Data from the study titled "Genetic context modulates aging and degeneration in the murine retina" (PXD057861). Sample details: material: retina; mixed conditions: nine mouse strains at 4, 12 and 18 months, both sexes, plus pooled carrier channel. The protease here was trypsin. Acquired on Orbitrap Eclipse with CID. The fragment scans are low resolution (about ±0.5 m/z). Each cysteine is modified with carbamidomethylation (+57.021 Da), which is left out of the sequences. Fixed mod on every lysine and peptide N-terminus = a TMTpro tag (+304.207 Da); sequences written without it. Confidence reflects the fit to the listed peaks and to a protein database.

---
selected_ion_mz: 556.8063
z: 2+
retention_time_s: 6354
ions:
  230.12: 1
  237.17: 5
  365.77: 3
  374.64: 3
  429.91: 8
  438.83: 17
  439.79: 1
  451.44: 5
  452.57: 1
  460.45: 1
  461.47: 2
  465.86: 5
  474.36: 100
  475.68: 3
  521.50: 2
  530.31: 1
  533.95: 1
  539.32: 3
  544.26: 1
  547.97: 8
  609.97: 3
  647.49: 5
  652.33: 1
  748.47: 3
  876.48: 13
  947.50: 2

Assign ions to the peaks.
237.17: y2 +AF, 461.47: b2 +GV, 647.49: b3 +W, 748.47: b4 +T, 876.48: b5 +Q, 547.97: prec-H2O 2+

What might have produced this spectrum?
GVWTQAF
Certainty: 0.99

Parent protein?
Aquaporin-4 (Aqp4, P55088), residues 28 to 34; it is shared, with other genes numbering 2.

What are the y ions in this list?
y2.

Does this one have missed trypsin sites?
There are none.